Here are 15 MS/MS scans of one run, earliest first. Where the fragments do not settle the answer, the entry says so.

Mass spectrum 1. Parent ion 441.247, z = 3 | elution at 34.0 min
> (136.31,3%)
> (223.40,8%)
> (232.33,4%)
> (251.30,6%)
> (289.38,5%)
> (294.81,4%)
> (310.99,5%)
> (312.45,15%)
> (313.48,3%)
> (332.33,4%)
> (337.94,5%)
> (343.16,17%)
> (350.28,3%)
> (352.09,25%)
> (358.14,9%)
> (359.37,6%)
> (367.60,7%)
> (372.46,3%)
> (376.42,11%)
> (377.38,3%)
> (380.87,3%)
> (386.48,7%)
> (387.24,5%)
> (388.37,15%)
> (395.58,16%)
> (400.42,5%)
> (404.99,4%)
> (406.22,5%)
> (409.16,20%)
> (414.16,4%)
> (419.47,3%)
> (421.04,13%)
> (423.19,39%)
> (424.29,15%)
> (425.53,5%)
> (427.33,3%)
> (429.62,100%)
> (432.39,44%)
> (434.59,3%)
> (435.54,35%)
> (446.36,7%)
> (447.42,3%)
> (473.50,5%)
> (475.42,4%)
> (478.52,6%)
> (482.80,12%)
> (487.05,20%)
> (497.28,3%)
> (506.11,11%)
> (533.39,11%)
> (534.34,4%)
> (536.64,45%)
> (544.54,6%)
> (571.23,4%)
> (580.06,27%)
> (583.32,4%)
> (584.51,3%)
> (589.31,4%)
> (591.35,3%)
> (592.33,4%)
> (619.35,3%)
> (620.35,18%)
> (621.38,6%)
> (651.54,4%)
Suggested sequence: K[TMT6plex]SGSISSSPSR (40%); [TMT6plex]-KSGSISSSPSR (10%)
The fragments leave the site open.
Interpreted peaks (first sequence):
435.54  precursor-H2O 3+
352.09  b5 2+
620.35  y6
395.58  b6 2+
533.39  y5
223.40  b2 2+
446.36  y4
621.38  y6 M+1
534.34  y5 M+1

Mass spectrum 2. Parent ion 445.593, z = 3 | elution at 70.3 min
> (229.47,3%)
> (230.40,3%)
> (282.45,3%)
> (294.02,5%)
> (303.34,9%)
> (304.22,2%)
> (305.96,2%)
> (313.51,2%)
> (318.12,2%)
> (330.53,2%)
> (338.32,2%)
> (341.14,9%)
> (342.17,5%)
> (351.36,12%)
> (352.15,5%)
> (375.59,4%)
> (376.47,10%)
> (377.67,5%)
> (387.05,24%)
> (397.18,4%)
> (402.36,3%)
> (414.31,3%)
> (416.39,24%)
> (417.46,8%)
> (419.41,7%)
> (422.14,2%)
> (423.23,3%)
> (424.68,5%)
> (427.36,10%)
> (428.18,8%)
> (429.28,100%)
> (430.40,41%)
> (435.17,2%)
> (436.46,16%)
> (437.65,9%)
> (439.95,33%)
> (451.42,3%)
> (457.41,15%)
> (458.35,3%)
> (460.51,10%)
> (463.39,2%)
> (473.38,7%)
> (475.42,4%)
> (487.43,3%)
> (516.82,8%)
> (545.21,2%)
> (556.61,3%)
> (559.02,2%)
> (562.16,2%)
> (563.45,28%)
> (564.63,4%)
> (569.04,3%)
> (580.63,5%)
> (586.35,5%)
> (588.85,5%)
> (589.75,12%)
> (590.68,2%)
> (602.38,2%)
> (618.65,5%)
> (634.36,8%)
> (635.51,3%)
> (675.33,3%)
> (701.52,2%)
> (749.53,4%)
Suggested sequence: VK[TMT6plex]EDAFLQR (99%)
Formula: C57[13C]4H100N15[15N]O17
Interpreted peaks:
563.45  y4
387.05  b5 2+
416.39  y3
457.41  b2
351.36  b4 2+
460.51  b6 2+
303.34  y2
417.46  y3 M+1
564.63  y4 M+1
749.53  y6
458.35  b2 M+1
701.52  b4

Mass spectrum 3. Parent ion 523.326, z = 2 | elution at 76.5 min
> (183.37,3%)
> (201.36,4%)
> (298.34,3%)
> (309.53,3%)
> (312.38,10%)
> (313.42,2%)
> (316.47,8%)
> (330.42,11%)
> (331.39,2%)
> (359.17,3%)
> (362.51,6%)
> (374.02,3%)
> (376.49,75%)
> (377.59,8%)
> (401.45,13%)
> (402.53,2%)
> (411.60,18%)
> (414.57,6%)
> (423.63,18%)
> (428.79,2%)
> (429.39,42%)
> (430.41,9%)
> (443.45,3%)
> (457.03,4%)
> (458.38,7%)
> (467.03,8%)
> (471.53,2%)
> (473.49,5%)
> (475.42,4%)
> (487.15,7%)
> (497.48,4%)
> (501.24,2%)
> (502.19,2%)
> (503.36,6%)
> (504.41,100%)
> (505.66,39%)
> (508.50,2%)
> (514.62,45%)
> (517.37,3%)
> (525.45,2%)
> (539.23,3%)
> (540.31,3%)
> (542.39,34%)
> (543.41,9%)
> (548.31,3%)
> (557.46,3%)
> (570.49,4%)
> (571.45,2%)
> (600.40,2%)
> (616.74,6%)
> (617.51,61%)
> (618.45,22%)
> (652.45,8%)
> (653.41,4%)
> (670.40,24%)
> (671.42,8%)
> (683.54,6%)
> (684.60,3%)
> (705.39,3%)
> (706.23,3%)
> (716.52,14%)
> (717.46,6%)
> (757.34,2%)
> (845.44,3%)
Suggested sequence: ISEVLQK[TMT6plex] (99%)
Formula: C44[13C]4H85N10[15N]O14
Interpreted peaks:
504.41  y2
376.49  y1
617.51  y3
514.62  precursor-H2O 2+
429.39  b4
542.39  b5
670.40  b6
618.45  y3 M+1
423.63  y5 2+
716.52  y4
330.42  b3
312.38  b3-H2O
430.41  b4 M+1
543.41  b5 M+1
652.45  b6-H2O
671.42  b6 M+1
377.59  y1 M+1
717.46  y4 M+1

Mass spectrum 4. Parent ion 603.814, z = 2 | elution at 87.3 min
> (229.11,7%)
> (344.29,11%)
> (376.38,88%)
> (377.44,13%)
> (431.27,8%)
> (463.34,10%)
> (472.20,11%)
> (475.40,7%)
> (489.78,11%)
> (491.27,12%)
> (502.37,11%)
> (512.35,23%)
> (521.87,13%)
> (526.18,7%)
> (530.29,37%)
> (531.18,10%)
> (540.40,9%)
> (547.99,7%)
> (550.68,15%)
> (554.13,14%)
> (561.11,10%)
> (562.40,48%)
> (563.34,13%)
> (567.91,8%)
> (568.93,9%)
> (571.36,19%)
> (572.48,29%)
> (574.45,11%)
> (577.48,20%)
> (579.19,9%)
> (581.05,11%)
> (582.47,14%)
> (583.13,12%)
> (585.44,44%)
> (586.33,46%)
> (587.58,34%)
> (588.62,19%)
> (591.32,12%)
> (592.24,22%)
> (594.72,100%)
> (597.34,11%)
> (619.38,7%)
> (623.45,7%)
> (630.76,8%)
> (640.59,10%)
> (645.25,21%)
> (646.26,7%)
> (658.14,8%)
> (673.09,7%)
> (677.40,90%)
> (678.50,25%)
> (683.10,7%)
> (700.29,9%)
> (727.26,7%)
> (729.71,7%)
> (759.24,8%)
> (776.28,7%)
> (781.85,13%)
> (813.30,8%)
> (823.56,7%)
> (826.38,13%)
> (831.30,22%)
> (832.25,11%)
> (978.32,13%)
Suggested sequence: VEDSVDWK[TMT6plex] (99%)
Formula: C51[13C]4H84N11[15N]O18
Interpreted peaks:
594.72  precursor-H2O 2+
677.40  y3
376.38  y1
562.40  y2
530.29  b5
678.50  y3 M+1
512.35  b5-H2O
831.30  b7
645.25  b6
377.44  y1 M+1
563.34  y2 M+1
344.29  b3
832.25  b7 M+1
489.78  y6 2+
531.18  b5 M+1
431.27  b4
813.30  b7-H2O
229.11  b2
646.26  b6 M+1

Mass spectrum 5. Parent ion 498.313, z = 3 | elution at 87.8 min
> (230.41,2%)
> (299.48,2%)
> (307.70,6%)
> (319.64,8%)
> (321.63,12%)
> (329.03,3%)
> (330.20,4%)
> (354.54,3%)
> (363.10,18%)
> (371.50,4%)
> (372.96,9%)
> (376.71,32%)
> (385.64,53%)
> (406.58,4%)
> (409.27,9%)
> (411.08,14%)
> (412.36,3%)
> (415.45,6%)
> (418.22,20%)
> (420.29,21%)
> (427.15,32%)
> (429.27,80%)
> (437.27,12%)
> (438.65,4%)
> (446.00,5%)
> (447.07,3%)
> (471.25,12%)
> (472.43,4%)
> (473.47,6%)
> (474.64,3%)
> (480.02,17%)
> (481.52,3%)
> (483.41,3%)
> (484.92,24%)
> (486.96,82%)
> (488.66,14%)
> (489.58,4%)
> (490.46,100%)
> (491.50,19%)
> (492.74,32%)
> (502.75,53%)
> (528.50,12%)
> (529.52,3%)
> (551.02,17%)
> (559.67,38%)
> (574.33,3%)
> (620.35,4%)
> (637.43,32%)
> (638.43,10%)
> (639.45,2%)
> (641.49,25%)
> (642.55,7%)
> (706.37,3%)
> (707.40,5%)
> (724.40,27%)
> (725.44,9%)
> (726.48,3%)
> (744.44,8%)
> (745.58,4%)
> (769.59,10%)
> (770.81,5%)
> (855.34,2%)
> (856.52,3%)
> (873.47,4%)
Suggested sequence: K[TMT6plex]LGIQSFNK[TMT6plex] (70%); [TMT6plex]-KLGIQSFNK[TMT6plex] (25%)
The fragments leave the site open.
Interpreted peaks (first sequence):
490.46  y2
429.27  b6 2+
502.75  b7 2+
385.64  b5 2+
559.67  b8 2+
492.74  precursor-H2O 3+
427.15  y5 2+
637.43  y3
724.40  y4
641.49  b4
491.50  y2 M+1
363.10  y4 2+
471.25  b2
321.63  b4 2+
528.50  b3
769.59  b5
638.43  y3 M+1
725.44  y4 M+1
642.55  b4 M+1
620.35  y3-NH3
529.52  b3 M+1
483.41  y6 2+
856.52  b6

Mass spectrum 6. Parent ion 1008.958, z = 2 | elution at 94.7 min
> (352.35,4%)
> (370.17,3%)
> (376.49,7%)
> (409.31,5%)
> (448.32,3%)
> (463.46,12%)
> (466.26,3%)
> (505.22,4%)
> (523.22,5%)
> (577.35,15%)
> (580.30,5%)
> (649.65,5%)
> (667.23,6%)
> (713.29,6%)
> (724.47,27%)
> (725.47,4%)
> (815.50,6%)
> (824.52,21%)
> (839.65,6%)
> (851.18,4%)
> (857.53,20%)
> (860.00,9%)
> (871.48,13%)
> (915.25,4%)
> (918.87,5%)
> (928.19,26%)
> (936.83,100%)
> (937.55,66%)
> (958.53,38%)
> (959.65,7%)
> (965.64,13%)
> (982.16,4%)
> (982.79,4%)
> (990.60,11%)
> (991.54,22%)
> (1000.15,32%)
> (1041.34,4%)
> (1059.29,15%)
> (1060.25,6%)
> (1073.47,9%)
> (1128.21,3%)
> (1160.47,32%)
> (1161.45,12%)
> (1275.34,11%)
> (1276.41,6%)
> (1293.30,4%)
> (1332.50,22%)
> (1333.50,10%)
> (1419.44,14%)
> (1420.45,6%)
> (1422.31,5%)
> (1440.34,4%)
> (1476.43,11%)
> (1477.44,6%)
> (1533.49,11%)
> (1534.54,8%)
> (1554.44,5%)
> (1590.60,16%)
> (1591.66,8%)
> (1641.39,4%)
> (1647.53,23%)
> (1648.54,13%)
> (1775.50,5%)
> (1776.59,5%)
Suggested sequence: SGPGAGGGGSGDSDSFFNSK[TMT6plex] (99%)
Formula: C81[13C]4H126N23[15N]O33
Interpreted peaks:
936.83  y18 2+
958.53  y6
1000.15  precursor-H2O 2+
1160.47  y8
724.47  y4
1647.53  y15
1332.50  y10
824.52  y15 2+
1590.60  y14
1059.29  b14
577.35  y3
1419.44  y11
1648.54  y15 M+1
965.64  y19 2+
871.48  y5
463.46  y2
1161.45  y8 M+1
1275.34  b16-H2O or y9
1476.43  y12
1533.49  y13
1333.50  y10 M+1
1073.47  y7
860.00  y16 2+
1534.54  y13 M+1
1591.66  y14 M+1
959.65  y6 M+1
667.23  b10-H2O
1477.44  y12 M+1
1420.45  y11 M+1
1060.25  b14 M+1
523.22  b8-H2O
580.30  b9-H2O
1554.44  b18
1776.59  y17 M+1
1422.31  b17-H2O
1775.50  y17
725.47  y4 M+1
1293.30  b16
1440.34  b17
1041.34  b14-H2O
1641.39  b19
370.17  b5
466.26  b7-H2O
1128.21  b15-H2O

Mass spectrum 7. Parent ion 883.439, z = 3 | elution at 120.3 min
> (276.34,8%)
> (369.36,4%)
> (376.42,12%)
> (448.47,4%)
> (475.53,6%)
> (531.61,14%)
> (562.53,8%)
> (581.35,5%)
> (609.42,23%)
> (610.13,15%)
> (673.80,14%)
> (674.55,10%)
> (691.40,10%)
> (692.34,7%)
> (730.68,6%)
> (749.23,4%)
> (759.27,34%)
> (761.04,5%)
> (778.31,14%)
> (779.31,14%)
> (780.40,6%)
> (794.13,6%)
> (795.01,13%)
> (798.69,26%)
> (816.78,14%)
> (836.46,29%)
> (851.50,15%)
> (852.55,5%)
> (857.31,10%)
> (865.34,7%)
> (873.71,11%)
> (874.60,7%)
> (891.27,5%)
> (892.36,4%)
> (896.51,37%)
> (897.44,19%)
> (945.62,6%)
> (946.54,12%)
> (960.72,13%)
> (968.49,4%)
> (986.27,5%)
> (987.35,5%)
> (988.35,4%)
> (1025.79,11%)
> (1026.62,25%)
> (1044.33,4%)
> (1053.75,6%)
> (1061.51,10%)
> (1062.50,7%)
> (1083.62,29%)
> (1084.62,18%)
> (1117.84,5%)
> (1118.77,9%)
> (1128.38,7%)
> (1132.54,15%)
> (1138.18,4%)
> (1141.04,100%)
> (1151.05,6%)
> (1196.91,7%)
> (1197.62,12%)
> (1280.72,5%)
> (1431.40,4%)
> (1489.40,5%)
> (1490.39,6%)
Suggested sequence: AALLNDC[Carbamidomethyl]VC[Carbamidomethyl]DGLERPIC[Carbamidomethyl]ESVK[TMT6plex] (99%)
Formula: C107[13C]4H187N30[15N]O37S3
Interpreted peaks:
896.51  y13 2+
759.27  y11 2+
836.46  y19 3+
1083.62  y16 2+
798.69  y18 3+
609.42  y8 2+
1132.54  b10
851.50  y5
816.78  y12 2+
531.61  y7 2+
376.42  y1
691.40  y4
1061.51  y7
857.31  b8
562.53  y3
1062.50  y7 M+1
730.68  y10 2+
475.53  y2
581.35  b6-NH3
852.55  y5 M+1
369.36  b4

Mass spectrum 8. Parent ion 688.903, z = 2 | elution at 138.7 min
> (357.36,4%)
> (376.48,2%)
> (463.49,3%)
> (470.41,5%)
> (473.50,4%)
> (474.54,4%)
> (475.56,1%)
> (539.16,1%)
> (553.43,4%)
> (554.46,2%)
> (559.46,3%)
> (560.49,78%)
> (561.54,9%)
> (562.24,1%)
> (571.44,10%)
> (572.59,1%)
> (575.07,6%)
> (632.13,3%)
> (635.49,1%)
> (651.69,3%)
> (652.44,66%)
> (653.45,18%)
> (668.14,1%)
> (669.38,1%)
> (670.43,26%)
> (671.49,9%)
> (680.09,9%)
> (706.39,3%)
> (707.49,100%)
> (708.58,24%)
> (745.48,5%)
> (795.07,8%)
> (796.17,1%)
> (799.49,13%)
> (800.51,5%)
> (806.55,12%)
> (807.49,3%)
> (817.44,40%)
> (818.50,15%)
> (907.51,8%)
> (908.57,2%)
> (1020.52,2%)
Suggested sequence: DIQLTVFPSK[TMT6plex] (99%)
Formula: C61[13C]4H106N13[15N]O18
Interpreted peaks:
707.49  y4
560.49  y3
652.44  b6-H2O
817.44  b7
670.43  b6
708.58  y4 M+1
818.50  b7 M+1
799.49  b7-H2O
806.55  y5
571.44  b5
680.09  precursor-H2O 2+
561.54  y3 M+1
671.49  b6 M+1
907.51  y6
575.07  y8 2+
470.41  b4
553.43  b5-H2O
357.36  b3
807.49  y5 M+1
463.49  y2
908.57  y6 M+1
376.48  y1
572.59  b5 M+1

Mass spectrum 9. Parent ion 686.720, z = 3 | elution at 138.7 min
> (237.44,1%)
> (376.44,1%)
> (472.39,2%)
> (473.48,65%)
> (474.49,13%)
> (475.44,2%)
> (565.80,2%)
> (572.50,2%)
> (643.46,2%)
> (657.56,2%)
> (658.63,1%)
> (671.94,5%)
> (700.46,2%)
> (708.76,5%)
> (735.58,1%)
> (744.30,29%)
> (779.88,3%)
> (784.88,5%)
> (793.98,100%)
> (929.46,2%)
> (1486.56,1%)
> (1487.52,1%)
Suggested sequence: LTLSEVTGQGLC[Carbamidomethyl]VGAVPK[TMT6plex] (90%)
Formula: C87[13C]4H157N22[15N]O28S
Interpreted peaks:
473.48  y2
744.30  b7 or b15 2+
474.49  y2 M+1
572.50  y3
929.46  b9
700.46  y5

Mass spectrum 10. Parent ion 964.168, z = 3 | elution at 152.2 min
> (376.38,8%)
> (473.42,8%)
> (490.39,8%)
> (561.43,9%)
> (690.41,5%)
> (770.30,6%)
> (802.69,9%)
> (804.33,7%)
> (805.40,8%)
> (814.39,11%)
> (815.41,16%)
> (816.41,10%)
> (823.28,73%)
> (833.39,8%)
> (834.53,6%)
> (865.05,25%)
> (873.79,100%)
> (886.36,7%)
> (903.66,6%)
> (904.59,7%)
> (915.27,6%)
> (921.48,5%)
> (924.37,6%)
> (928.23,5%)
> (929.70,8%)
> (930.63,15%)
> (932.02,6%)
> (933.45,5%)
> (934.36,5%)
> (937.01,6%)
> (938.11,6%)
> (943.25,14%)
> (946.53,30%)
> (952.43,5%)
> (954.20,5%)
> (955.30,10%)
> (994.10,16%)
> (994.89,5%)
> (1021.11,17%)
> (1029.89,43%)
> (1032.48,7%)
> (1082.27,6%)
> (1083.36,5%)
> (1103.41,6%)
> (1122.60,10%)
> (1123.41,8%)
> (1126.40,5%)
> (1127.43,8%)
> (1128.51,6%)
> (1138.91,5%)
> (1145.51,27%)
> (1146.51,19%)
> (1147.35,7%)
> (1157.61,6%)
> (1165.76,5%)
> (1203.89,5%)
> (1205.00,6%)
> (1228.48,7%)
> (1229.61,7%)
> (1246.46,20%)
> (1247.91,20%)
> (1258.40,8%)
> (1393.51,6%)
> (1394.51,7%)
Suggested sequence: AVEIYASVAQLTPVDSEALENEANK[TMT6plex] (98%)
Formula: C123[13C]4H205N30[15N]O45
Interpreted peaks:
873.79  y14 2+
823.28  y13 2+ or b16 2+
1029.89  y17 2+
1145.51  b11
1246.46  y9 or b12
1146.51  b11 M+1
815.41  b8-H2O
994.10  y16 2+
1122.60  y19 2+
816.41  b8-H2O M+1
561.43  y3
1127.43  b11-H2O
929.70  y15 2+
833.39  b8
490.39  y2
376.38  y1
886.36  b9-H2O
804.33  y5
1032.48  b10
834.53  b8 M+1
933.45  y6
690.41  y4

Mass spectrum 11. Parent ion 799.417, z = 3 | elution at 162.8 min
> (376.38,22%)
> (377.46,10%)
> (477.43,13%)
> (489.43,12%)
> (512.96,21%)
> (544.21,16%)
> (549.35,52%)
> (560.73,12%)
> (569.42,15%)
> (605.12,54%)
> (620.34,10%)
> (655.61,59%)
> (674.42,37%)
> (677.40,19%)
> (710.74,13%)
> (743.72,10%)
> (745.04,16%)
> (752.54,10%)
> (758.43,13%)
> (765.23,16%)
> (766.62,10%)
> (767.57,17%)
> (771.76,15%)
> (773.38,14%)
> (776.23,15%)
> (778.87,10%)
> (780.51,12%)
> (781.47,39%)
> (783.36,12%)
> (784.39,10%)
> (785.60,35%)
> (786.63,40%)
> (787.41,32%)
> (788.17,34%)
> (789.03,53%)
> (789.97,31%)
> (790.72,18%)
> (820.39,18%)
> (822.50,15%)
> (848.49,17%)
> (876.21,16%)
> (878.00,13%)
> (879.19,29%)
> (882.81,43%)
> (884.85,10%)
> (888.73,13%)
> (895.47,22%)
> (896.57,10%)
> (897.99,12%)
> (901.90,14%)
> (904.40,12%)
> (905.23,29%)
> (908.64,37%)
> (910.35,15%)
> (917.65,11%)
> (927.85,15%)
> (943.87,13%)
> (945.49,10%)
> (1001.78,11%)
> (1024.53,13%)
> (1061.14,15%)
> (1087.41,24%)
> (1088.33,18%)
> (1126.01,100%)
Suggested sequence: [TMT6plex]-IIEEAPAAIATPAVFEHMEQ (90%)
Formula: C105[13C]4H171N24[15N]O33S
Interpreted peaks:
1126.01  b19 2+
655.61  b11 2+
605.12  b10 2+
789.03  b14 2+
882.81  b6
785.60  b5
1087.41  y9
820.39  y6
1088.33  y9 M+1
767.57  b5-H2O
544.21  y4
1061.14  b18 2+
1024.53  b8

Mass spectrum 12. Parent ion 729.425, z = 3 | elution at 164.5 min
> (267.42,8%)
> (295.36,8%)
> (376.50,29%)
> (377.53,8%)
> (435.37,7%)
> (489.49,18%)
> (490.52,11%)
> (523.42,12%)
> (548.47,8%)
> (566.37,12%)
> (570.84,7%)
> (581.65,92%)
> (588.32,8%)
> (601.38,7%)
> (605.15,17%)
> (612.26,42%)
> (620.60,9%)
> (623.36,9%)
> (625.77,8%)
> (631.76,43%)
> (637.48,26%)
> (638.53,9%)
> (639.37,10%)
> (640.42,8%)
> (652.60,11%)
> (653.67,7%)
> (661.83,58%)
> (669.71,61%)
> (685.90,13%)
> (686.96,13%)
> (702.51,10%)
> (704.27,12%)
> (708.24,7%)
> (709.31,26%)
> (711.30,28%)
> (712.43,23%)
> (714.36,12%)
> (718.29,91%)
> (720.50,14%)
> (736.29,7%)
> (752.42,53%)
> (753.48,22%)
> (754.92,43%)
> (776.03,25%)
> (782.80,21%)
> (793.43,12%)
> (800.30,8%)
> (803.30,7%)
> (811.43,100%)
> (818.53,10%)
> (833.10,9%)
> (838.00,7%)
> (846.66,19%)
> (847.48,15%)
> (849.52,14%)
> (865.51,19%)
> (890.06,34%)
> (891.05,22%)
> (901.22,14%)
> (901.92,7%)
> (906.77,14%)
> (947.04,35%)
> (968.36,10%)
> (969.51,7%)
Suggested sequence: FFLSAGLIDK[TMT6plex]IDNFK[TMT6plex] (99%)
Formula: C99[13C]8H166N20[15N]2O26
Interpreted peaks:
811.43  y10 2+
718.29  b11 2+
669.71  y7 2+
661.83  b10 2+
752.42  y4
631.76  y13 3+
612.26  y6 2+
947.04  y13 2+
890.06  y12 2+
376.50  y1
637.48  y3
753.48  y4 M+1
782.80  y9 2+
865.51  y5
846.66  y11 2+
849.52  b8
523.42  y2
566.37  b5
652.60  b10-H2O 2+
623.36  b6
638.53  y3 M+1
377.53  y1 M+1
295.36  b2
548.47  b5-H2O
736.29  b7

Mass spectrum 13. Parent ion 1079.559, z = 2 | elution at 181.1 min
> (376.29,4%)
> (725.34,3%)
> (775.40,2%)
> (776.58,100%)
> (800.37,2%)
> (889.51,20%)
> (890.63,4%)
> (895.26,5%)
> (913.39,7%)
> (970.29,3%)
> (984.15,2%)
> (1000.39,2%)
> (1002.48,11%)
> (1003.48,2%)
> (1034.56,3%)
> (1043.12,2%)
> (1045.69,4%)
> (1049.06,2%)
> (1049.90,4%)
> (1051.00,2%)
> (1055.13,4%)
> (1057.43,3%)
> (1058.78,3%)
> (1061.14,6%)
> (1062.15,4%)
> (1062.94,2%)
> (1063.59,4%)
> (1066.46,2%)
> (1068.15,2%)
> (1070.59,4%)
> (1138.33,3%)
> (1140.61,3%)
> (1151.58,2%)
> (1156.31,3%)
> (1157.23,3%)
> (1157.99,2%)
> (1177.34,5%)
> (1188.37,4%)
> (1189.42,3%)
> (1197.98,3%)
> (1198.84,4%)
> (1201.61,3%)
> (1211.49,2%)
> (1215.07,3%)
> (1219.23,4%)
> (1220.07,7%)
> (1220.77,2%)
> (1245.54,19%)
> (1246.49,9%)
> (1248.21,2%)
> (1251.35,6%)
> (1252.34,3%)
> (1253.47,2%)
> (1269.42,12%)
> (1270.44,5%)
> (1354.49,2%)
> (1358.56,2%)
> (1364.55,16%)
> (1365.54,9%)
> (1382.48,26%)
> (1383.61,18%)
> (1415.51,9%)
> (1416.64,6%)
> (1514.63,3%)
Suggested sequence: TYDTYVGIGWLIPGMDK[TMT6plex] (99%)
Formula: C98[13C]4H153N20[15N]O28S
Interpreted peaks:
776.58  y5
1382.48  b12
889.51  y6
1245.54  y9
1383.61  b12 M+1
1364.55  b12-H2O
1269.42  b11
1002.48  y7
1246.49  y9 M+1
1415.51  y11
1365.54  b12-H2O M+1
913.39  b8
1416.64  y11 M+1
1251.35  b11-H2O
895.26  b8-H2O
1270.44  b11 M+1
376.29  y1
890.63  y6 M+1
1138.33  b10-H2O
1514.63  y12
1252.34  b11-H2O M+1
1156.31  b10
725.34  b6-H2O
970.29  b9
1003.48  y7 M+1
1358.56  y10
800.37  b7

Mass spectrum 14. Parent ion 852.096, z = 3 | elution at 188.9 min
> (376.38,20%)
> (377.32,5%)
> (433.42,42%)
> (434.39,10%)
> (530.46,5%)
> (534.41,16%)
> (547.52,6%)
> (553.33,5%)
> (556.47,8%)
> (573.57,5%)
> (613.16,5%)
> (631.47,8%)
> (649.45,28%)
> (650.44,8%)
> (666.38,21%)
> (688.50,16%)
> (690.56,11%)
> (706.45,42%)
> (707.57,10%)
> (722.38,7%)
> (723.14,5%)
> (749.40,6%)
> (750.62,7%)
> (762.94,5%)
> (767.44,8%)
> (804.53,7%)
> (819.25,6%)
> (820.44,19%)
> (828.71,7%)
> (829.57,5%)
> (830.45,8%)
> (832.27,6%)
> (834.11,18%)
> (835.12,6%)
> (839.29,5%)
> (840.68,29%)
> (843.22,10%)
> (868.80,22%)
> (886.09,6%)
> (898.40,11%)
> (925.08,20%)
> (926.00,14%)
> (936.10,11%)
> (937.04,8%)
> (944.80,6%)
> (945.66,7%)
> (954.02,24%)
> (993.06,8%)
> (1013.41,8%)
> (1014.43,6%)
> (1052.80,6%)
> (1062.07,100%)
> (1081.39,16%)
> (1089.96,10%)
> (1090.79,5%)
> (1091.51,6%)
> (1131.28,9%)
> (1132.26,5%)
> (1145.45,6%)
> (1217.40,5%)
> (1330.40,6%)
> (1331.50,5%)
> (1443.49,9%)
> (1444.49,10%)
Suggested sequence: FQNYLTMDGFLLYELGDTGK[TMT6plex] (99%)
Formula: C115[13C]4H177N24[15N]O35S
Interpreted peaks:
706.45  y5
433.42  y2
649.45  y4
868.80  b14 2+
666.38  b5
376.38  y1
925.08  b15 2+
688.50  y5-H2O
534.41  y3
936.10  y15-H2O 2+
898.40  b7
434.39  y2 M+1
1089.96  b19 2+
707.57  y5 M+1
1131.28  y18-H2O 2+
650.44  y4 M+1
631.47  y4-H2O
767.44  b6
556.47  y8 2+
1013.41  b8
722.38  b12 2+
1014.43  b8 M+1
749.40  b6-H2O
553.33  b4
377.32  y1 M+1

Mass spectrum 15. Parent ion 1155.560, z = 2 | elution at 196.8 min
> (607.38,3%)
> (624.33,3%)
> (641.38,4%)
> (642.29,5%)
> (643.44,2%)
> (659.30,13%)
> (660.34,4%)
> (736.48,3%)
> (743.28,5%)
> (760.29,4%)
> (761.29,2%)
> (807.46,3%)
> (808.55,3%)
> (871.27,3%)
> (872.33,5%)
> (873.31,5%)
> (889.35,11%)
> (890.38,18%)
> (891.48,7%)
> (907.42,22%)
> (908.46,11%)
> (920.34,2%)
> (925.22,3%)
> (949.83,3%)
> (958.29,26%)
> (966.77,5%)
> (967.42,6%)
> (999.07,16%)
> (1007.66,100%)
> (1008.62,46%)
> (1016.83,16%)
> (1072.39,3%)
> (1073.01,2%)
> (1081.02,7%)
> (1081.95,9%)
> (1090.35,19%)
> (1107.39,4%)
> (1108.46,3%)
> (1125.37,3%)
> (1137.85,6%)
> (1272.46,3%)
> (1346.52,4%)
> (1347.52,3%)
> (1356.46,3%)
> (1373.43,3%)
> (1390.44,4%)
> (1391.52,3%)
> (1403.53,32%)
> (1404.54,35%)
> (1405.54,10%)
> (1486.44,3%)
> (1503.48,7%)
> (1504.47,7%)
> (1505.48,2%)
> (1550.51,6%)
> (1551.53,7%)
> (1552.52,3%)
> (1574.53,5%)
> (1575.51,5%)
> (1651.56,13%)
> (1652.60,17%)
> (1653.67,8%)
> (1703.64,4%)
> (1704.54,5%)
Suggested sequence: ETNNSLTFGPEEALAEQTVFL (90%)
Formula: C102H156N24O37
Interpreted peaks:
1403.53  y13
907.42  b8
890.38  b8-NH3
1652.60  y15 M+1
1651.56  y15
659.30  b6
889.35  b8-H2O
908.46  b8 M+1
1503.48  b14
891.48  b8-NH3 M+1
1551.53  y14 M+1
1504.47  b14 M+1
1550.51  y14
642.29  b6-NH3
1574.53  b15
743.28  b7-NH3
1575.51  b15 M+1
1704.54  b16 M+1
1703.64  b16
1346.52  y12
1390.44  b13
660.34  b6 M+1
760.29  b7
1347.52  y12 M+1
1486.44  b14-NH3
1391.52  b13 M+1
1373.43  b13-NH3
920.34  y8
643.44  b6-NH3 M+1

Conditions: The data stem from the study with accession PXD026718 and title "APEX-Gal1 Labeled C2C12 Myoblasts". Species of origin: Mus musculus. Lysate methanol-precipitated, dissolved in urea, reduced with TCEP, alkylated with iodoacetamide, biotinylated proteins enriched on streptavidin beads, trypsin digested, TMT labeled and pooled; EASY PepMap RSLC C18 nanoLC on Orbitrap Fusion Tribrid. Recorded for this sample: strain: C2C12; material: myoblast cells; treatment: APEX-galectin-1 proximity labeling; extract: streptavidin enrichment of biotinylated proteins. Protein cleavage by trypsin. Peptides were fragmented with CID and the spectra were recorded on Orbitrap Fusion. MS2 resolution: low (0.5 m/z tolerance).